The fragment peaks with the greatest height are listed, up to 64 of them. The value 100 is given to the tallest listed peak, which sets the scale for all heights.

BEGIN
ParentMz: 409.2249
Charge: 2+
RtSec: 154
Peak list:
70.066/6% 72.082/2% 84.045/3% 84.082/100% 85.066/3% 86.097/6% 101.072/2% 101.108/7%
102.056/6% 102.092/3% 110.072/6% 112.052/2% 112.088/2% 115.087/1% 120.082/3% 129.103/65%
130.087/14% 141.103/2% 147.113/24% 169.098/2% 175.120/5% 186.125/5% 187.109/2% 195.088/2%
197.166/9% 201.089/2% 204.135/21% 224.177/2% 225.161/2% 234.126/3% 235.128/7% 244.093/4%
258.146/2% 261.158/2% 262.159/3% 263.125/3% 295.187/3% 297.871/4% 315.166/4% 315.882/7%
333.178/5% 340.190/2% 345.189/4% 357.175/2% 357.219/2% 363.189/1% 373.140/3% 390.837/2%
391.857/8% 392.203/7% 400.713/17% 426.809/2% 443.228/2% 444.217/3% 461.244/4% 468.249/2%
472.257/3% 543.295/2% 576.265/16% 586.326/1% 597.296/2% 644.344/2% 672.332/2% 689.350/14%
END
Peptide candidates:
- KIDQEGK, confident
Modifications: none
Formula: C34H60N10O13
Mass error: +1.4 ppm
Explained intensity: 72%
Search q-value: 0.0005
From protein: Complex I assembly factor ACAD9, mitochondrial (ACAD9, Q9H845)
Position in protein: 86-92
Stretches of unproven order: none
Annotated peaks: [(84.05, "E-H2O immonium"), (84.08, "K-NH3 immonium"), (86.10, "L/I immonium"), (101.07, "Q immonium"), (101.11, "a1"), (102.06, "E immonium"), (129.10, "y1-H2O"), (130.09, "y1-NH3"), (147.11, "y1"), (186.13, "y2-H2O"), (187.11, "y2-NH3"), (204.14, "y2"), (224.18, "b2-H2O"), (225.16, "b2-NH3"), (315.17, "y3-H2O"), (333.18, "y3"), (340.19, "b3-NH3"), (357.22, "b3"), (373.14, "internal-DQE"), (400.71, "precursor-NH3++"), (443.23, "y4-H2O"), (468.25, "b4-NH3"), (576.27, "y5"), (597.30, "b5-NH3"), (689.35, "y6")]

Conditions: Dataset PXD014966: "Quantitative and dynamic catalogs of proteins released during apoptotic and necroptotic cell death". Organism: Homo sapiens. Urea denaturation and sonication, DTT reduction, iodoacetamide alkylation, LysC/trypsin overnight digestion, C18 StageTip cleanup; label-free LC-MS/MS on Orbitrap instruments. Experimental condition: treatment: vehicle (DMSO); time: 7 h; method: label-free. The peptides result from digestion with trypsin. MS2 fragmentation method: HCD.